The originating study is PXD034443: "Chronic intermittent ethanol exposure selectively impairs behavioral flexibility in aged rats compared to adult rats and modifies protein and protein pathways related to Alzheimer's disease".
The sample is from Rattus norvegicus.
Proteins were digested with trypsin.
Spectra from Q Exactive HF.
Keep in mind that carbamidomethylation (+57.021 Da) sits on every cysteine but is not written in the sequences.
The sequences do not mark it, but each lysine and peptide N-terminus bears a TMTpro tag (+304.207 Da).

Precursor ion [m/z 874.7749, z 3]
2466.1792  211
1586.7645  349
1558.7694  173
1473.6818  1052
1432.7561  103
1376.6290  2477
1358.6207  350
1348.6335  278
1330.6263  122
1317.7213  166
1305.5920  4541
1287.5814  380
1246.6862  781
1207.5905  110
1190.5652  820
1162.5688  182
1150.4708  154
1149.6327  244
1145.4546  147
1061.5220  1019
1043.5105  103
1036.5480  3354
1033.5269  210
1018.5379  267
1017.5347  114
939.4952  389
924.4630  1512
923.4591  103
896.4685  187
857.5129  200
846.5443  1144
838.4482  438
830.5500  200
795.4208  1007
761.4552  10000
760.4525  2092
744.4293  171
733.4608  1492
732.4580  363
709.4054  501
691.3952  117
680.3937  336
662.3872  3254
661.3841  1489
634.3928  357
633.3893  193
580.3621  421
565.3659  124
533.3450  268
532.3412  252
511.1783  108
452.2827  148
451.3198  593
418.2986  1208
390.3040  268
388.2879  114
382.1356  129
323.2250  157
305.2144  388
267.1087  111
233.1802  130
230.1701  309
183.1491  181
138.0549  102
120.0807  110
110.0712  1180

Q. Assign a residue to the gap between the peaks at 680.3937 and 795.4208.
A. Observed 115.0271, residue mass 115.0269, matched to aspartate (D).

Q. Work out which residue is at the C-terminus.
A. Lysine (K)

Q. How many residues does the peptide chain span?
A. 17 residues long.

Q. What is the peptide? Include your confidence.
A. FLDDEHEDAPLPTEEEK
Certainty: 0.99

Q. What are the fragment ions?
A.
b_8+	1305.5920
y_6+	1036.5480
b_3-H2O+	662.3872
b_9+	1376.6290
b_5+	924.4630
imm(H)	110.0712
b_10+	1473.6818
b_6+	1061.5220
b_4+	795.4208
b_7+	1190.5652
y_8+	1246.6862
y_1+	451.3198
y_3+	709.4054
y_4+	838.4482
y_2+	580.3621
y_5+	939.4952
tag ion	305.2144
b_8-H2O+	1287.5814
b_9-H2O+	1358.6207
b_11+	1586.7645
b_3+	680.3937
a_9+	1348.6335
y_6-H2O+	1018.5379
y_7+	1149.6327
a_6+	1033.5269
a_5+	896.4685
a_7+	1162.5688
a_11+	1558.7694
y_9+	1317.7213
b_1+	452.2827
int DEH	382.1356
b_2+	565.3659
y_3-H2O+	691.3952
int EH	267.1087
imm(F)	120.0807
int DEHE	511.1783
b_6-H2O+	1043.5105
y_10+	1432.7561

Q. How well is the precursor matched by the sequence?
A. The computed m/z is 874.7737; the error is therefore +1.3 ppm.